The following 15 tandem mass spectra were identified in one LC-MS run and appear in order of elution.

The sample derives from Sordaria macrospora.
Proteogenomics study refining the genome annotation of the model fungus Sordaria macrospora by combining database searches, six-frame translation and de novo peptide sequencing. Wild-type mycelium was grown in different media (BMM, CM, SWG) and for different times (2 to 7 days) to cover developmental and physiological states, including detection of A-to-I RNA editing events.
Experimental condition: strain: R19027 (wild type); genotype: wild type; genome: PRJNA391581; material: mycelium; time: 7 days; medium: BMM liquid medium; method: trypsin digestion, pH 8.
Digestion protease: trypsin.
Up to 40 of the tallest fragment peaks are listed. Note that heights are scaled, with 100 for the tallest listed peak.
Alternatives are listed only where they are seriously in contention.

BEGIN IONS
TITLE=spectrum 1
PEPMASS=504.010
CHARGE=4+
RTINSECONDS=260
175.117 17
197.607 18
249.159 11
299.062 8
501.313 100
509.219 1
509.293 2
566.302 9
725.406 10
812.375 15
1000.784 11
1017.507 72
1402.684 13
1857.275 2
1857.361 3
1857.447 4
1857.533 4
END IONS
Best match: KRPAEDDAIYESHPTKR - 90%
Molecular formula: C86H137N27O29; Order not fixed by the main ion series: K1-D7, A8-I9, Y10-E11, S12-H13, P14-K16
Marked peaks:
mz,ion
175.117,y1
501.313,y4
725.406,y6
812.375,b7
1017.507,y8

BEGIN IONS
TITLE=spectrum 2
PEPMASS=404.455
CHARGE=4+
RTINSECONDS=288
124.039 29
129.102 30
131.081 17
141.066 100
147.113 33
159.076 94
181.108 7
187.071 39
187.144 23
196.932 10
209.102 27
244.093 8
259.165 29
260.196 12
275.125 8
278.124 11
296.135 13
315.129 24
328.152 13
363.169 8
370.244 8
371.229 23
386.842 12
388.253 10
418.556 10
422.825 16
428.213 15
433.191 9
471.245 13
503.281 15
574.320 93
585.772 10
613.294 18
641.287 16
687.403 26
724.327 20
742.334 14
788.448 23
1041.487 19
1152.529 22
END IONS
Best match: GESAHHAHTIADQIK - 99%
Molecular formula: C68H107N23O23; Order not fixed by the main ion series: G1-E2, S3-H8
Marked peaks:
mz,ion
129.102,y1-H2O
147.113,y1
159.076,a2
181.108,int AH-CO
187.071,b2
209.102,int AH
244.093,int DQ
260.196,y2
275.125,int HH
278.124,int SAH-H2O
296.135,int SAH
315.129,int ADQ
370.244,y3-H2O
371.229,y3-NH3
388.253,y3
428.213,int IADQ
433.191,int SAHH
503.281,y4
574.320,y5
687.403,y6
788.448,y7
1041.487,b10

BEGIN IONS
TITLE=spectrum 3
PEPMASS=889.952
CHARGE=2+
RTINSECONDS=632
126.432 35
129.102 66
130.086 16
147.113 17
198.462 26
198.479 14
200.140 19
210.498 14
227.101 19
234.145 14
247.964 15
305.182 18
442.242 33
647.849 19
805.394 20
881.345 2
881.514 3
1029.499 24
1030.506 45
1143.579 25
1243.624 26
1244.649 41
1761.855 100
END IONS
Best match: NLNGHTISHYSIHGTK - 90%
Molecular formula: C77H119N25O24; Order not fixed by the main ion series: N1-H5, T6-I7, S8-I12, G14-T15
Marked peaks:
mz,ion
129.102,y1-H2O
130.086,y1-NH3
147.113,y1
200.140,a2
305.182,y3
442.242,y4
1029.499,y9
1243.624,y11

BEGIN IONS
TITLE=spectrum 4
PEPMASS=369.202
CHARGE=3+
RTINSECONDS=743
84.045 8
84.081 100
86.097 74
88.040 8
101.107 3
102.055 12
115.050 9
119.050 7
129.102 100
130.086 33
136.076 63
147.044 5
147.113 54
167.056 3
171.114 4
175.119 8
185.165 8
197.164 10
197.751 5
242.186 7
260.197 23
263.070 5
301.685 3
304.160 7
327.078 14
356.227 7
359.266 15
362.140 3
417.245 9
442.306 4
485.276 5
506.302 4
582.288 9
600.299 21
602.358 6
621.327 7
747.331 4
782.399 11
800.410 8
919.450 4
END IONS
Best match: KIGGEDM[Oxidation]VIK - 99%
Molecular formula: C47H84N12O16S; Order not fixed by the main ion series: K1-I2
Marked peaks:
mz,ion
84.045,immonium E-H2O
84.081,immonium K-NH3
86.097,immonium L/I
88.040,immonium D
101.107,a1
102.055,immonium E
129.102,y1-H2O
130.086,y1-NH3
147.113,y1
242.186,b2
260.197,y2
356.227,b4
359.266,y3
362.140,int DM[Oxidation]V
485.276,b5
506.302,y4
582.288,b6-H2O
600.299,b6
621.327,y5
747.331,b7
782.399,b8-CH4SO
800.410,y8-CH4SO

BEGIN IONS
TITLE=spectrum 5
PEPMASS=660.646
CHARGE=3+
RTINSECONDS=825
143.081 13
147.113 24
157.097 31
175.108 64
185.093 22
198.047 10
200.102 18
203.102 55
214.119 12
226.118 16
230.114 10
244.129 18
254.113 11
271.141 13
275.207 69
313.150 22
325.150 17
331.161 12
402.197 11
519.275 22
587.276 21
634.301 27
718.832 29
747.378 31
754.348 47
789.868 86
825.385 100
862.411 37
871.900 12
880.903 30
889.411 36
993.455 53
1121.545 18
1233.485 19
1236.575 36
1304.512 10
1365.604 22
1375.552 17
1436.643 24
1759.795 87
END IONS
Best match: TTQAAAAEDKMDIDEDKK - 99%
Molecular formula: C80H134N22O34S; Order not fixed by the main ion series: E15-D16
Marked peaks:
mz,ion
143.081,int AA
147.113,y1
175.108,a2
185.093,b2-H2O
200.102,int QA
203.102,b2
214.119,int AAA
230.114,int TQ
244.129,int DK
271.141,int QAA
275.207,y2
313.150,b3-H2O
331.161,b3
402.197,b4
519.275,y4
634.301,y5
718.832,y12++
747.378,y6
754.348,y13++
789.868,y14++
825.385,y15++
862.411,y7
880.903,y16-NH3++
889.411,y16++
993.455,y8
1121.545,y9
1236.575,y10
1365.604,y11
1436.643,y12
1759.795,y16-H2O

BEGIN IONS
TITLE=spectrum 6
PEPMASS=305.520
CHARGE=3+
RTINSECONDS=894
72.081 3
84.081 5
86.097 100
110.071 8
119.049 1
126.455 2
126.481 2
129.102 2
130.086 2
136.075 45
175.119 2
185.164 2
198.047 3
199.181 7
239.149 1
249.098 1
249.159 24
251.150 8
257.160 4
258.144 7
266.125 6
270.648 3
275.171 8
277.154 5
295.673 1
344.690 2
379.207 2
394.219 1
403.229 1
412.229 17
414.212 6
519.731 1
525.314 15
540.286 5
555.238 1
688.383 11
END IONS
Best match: LLYLHQK - 98%
Molecular formula: C44H71N11O10; Order not fixed by the main ion series: Q6-K7
Marked peaks:
mz,ion
84.081,immonium K-NH3
86.097,immonium L/I
110.071,immonium H
129.102,y1-H2O
130.086,y1-NH3
136.075,immonium Y
199.181,a2
249.159,int LY-CO
251.150,int LH
257.160,y2-H2O
258.144,y2-NH3
266.125,int HQ
275.171,y2
277.154,int LY
344.690,y5++
379.207,int LHQ
394.219,y3-H2O
412.229,y3
414.212,int YLH
525.314,y4
688.383,y5

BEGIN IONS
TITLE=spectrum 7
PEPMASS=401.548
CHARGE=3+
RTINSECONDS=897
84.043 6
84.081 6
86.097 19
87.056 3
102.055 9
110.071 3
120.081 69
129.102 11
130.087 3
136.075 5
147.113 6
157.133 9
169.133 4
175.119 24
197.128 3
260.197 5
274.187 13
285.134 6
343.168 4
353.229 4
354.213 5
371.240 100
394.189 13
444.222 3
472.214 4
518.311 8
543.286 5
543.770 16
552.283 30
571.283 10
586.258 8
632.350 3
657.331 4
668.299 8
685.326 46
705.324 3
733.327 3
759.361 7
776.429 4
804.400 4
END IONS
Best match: VGREENFPVR - 99%
Molecular formula: C52H83N17O16; Order not fixed by the main ion series: G2-E5
Marked peaks:
mz,ion
84.043,immonium E-H2O
87.056,immonium N
102.055,immonium E
120.081,immonium F
129.102,a2
169.133,int PV-CO
175.119,y1
197.128,int PV
274.187,y2
343.168,b6++
353.229,y3-H2O
354.213,y3-NH3
371.240,y3
472.214,int GREE
518.311,y4
543.286,a5
543.770,y9-NH3++
552.283,y9++
571.283,b5
632.350,y5
657.331,a6
668.299,b6-NH3
685.326,b6

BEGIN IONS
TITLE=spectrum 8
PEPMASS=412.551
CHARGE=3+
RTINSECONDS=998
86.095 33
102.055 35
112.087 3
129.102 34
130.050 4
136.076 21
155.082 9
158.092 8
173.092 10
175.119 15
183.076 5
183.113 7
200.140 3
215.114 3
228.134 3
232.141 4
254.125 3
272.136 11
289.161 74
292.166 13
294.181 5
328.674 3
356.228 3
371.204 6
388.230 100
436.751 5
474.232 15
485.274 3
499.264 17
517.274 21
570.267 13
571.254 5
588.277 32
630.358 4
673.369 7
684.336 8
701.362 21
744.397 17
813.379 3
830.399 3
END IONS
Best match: EAYKNLEVGGR - 99%
Molecular formula: C53H86N16O18; Order not fixed by the main ion series: E1-Y3
Marked peaks:
mz,ion
86.095,immonium L/I
102.055,a1
112.087,immonium R-NH3
136.076,immonium Y
158.092,y1-NH3
173.092,a2
175.119,y1
183.076,b2-H2O
200.140,int NL-CO
215.114,y2-NH3
228.134,int NL
232.141,y2
272.136,y3-NH3
289.161,y3
292.166,int YK
356.228,int KNL
371.204,y4-NH3
388.230,y4
436.751,y8++
474.232,b4-H2O
485.274,int KNLE
499.264,y5-H2O
517.274,y5
588.277,b5-H2O
630.358,y6
701.362,b6-H2O
744.397,y7
830.399,b7-H2O

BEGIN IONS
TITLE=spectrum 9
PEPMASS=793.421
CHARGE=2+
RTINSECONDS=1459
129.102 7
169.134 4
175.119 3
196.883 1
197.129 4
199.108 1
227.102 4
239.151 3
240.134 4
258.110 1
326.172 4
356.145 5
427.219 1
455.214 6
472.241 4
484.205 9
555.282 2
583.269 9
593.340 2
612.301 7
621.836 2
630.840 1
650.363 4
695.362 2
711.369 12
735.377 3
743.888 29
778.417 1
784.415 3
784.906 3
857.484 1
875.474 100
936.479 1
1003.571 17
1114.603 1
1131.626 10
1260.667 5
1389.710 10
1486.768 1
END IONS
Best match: VPEEQKPQGGFLTR - 99%
Molecular formula: C70H112N20O22; Order not fixed by the main ion series: G10-T13
Marked peaks:
mz,ion
169.134,a2
175.119,y1
197.129,b2
199.108,int PE-CO
227.102,int PE
258.110,int EQ
326.172,b3
356.145,int PEE
427.219,a4
455.214,b4
484.205,int PEEQ
555.282,a5
583.269,b5
593.340,y5
612.301,int PEEQK
621.836,y11-H2O++
630.840,y11++
650.363,y6
695.362,y12++
711.369,b6
735.377,y13-NH3++
743.888,y13++
778.417,y7
784.415,precursor-H2O++
784.906,precursor-NH3++
875.474,y8
936.479,b8
1003.571,y9
1114.603,y10-NH3
1131.626,y10
1260.667,y11
1389.710,y12
1486.768,y13

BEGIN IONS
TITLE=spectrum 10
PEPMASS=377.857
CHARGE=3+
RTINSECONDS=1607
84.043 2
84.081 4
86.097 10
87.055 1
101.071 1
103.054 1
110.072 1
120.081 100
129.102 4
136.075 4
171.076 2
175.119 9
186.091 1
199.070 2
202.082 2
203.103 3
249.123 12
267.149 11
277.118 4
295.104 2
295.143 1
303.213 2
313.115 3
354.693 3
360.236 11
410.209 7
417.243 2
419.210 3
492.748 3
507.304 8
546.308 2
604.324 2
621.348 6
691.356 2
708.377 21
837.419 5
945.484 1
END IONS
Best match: FFESNFGKR - 99%
Molecular formula: C53H74N14O14; Order not fixed by the main ion series: none
Marked peaks:
mz,ion
84.043,immonium E-H2O
84.081,immonium K-NH3
87.055,immonium N
120.081,immonium F
175.119,y1
202.082,int SN
249.123,int FE-CO
267.149,a2
277.118,int FE
295.143,b2
303.213,y2
354.693,y6++
360.236,y3
410.209,y7-H2O++
419.210,y7++
492.748,y8++
507.304,y4
604.324,y5-NH3
621.348,y5
691.356,y6-NH3
708.377,y6
837.419,y7

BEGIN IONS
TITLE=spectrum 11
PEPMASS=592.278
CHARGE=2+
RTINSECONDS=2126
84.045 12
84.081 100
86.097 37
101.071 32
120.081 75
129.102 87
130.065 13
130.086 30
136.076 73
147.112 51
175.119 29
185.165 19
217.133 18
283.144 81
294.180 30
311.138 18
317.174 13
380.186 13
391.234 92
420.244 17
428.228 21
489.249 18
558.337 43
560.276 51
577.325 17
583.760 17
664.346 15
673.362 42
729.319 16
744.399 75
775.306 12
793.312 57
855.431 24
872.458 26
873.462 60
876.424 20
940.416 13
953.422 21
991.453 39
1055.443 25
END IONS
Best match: KDM[Oxidation]ESWPFK - 99%
Molecular formula: C54H78N12O16S; Order not fixed by the main ion series: M3-E4, S5-W6
Marked peaks:
mz,ion
84.045,immonium E-H2O
84.081,immonium K-NH3
120.081,immonium F
129.102,y1-H2O
130.086,y1-NH3
147.112,y1
294.180,y2
391.234,y3
560.276,y4-NH3
583.760,precursor-NH3++
664.346,y5
729.319,b6-CH4SO
775.306,b6-H2O
793.312,b6
876.424,y7-CH4SO
940.416,y7
991.453,y8-CH4SO
1055.443,y8
Another precursor seems to contribute: FYQADGNVLR/2 at m/z 591.80, with y1 175.119, b2 311.138, y5 558.337, y6 673.362, y7 744.399, y8 872.458

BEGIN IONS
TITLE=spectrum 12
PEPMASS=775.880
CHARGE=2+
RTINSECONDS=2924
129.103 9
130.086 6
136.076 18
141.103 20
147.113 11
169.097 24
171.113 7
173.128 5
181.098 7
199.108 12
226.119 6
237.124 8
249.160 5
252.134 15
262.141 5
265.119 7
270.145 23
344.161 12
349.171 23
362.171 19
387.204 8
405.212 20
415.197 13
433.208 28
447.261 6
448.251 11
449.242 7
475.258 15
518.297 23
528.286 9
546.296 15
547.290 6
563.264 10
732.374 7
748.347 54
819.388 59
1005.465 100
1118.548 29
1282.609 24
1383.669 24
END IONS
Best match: APTYIWAGQDVSDK - 99%
Molecular formula: C70H103N17O23; Order not fixed by the main ion series: A1-P2, G8-Q9, D10-V11
Marked peaks:
mz,ion
129.103,y1-H2O
130.086,y1-NH3
136.076,immonium Y
141.103,a2
147.113,y1
169.097,b2
171.113,int PT-CO
181.098,int PT-H2O
199.108,int PT
237.124,int TY-CO
252.134,b3-H2O
262.141,y2
265.119,int TY
270.145,b3
344.161,int PTY-H2O
349.171,y3
362.171,int PTY
405.212,a4
415.197,b4-H2O
433.208,b4
475.258,int PTYI
518.297,a5
528.286,b5-H2O
546.296,b5
563.264,y5
732.374,b6
748.347,y7
819.388,y8
1005.465,y9
1118.548,y10

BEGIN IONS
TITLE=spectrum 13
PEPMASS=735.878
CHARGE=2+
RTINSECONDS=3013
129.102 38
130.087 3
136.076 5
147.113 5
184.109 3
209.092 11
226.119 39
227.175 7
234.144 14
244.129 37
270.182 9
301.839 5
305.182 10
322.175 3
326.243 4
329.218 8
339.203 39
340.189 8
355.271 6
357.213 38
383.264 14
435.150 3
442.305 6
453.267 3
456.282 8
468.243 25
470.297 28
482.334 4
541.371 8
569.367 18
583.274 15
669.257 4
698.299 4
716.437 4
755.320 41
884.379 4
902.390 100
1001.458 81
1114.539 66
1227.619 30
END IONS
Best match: DKLLVFGDDYASK - 99%
Molecular formula: C67H103N15O22; Order not fixed by the main ion series: D1-K2
Marked peaks:
mz,ion
129.102,y1-H2O
130.087,y1-NH3
136.076,immonium Y
147.113,y1
226.119,b2-H2O
227.175,int LL
234.144,y2
244.129,b2
305.182,y3
326.243,int LLV
329.218,a3
339.203,b3-H2O
340.189,b3-NH3
355.271,int KLL
357.213,b3
435.150,int FGDD
442.305,a4
453.267,b4-NH3
468.243,y4
470.297,b4
541.371,a5
569.367,b5
583.274,y5
698.299,y6
716.437,b6
755.320,y7
884.379,y8-H2O
902.390,y8
1001.458,y9
1114.539,y10
1227.619,y11

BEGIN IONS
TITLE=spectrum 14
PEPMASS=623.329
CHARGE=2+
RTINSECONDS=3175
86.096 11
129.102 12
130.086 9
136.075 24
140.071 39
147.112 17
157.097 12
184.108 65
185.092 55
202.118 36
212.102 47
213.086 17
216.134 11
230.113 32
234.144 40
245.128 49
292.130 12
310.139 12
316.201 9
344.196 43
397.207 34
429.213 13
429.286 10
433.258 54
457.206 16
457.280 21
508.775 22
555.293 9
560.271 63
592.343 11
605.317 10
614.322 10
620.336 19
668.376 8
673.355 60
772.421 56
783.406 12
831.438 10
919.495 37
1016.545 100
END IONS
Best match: QTPFVIYYSK - 99%
Molecular formula: C61H88N12O16; Order not fixed by the main ion series: Q1-T2
Marked peaks:
mz,ion
86.096,immonium L/I
129.102,y1-H2O
130.086,y1-NH3
136.075,immonium Y
147.112,y1
202.118,a2
212.102,b2-H2O
213.086,b2-NH3
216.134,y2-H2O
230.113,b2
234.144,y2
245.128,int PF
310.139,b3-NH3
344.196,int PFV
397.207,y3
457.206,b4-NH3
457.280,int PFVI
508.775,y8++
555.293,b5-H2O
560.271,y4
614.322,precursor-H2O++
668.376,b6-H2O
673.355,y5
772.421,y6
783.406,int PFVIYY
831.438,b7-H2O
919.495,y7
1016.545,y8

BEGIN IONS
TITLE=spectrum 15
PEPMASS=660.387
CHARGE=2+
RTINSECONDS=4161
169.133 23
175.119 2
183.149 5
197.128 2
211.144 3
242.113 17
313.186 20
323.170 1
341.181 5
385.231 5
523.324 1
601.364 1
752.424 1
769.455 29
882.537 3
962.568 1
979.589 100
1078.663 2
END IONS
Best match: SGPVPIPAILAER - 99%
Molecular formula: C60H102N16O17; Order not fixed by the main ion series: S1-P3, P7-A8, I9-E12
Marked peaks:
mz,ion
169.133,int PV-CO
175.119,y1
183.149,int PI-CO
197.128,int PV
211.144,int PI
242.113,b3
313.186,a4
323.170,b4-H2O
341.181,b4
385.231,y7++
601.364,y5
752.424,y7-NH3
769.455,y7
882.537,y8
962.568,y9-NH3
979.589,y9
1078.663,y10